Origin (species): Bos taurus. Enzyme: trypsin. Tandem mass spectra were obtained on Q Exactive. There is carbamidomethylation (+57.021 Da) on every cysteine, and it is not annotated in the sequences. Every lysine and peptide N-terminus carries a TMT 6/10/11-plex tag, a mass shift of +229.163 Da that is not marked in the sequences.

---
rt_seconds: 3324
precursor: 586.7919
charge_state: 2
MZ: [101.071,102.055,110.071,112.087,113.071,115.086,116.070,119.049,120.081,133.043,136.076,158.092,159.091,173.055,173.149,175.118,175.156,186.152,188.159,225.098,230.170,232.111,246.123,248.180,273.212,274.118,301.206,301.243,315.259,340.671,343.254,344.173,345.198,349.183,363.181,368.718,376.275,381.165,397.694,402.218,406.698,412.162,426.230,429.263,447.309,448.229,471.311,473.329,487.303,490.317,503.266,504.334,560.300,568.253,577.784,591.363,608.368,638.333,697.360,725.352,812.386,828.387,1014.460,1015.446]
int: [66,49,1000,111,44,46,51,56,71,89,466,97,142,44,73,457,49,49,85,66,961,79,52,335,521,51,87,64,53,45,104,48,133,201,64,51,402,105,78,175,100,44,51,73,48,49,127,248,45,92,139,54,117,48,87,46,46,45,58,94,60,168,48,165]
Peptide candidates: {"DGWHSWR": 0.95}
PTMs: only the fixed ones; Chemical formula: C51[13C]4H74N15[15N]O13; Monoisotopic mass: 1171.5726 Da; Mass error: -2.8 ppm; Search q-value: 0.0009; Source protein: Hemopexin (HPX, Q3SZV7); Protein positions: 283-289; Protein's organism: Bos taurus; Measured neutral mass: 1171.569 Da
Fragment annotation:
m/z 110.071: immonium H
m/z 112.087: immonium R-NH3
m/z 158.092: y1-NH3
m/z 159.091: immonium W
m/z 175.118: y1
m/z 230.170: intact tag
m/z 344.173: y2-NH3
m/z 345.198: b1
m/z 363.181: b4^2
m/z 381.165: internal-GWH
m/z 397.694: b5-H2O^2
m/z 402.218: b2
m/z 406.698: b5^2
m/z 448.229: y3
m/z 560.300: a3
m/z 577.784: prec-H2O^2
m/z 697.360: a4
m/z 725.352: b4
m/z 812.386: b5
m/z 828.387: y6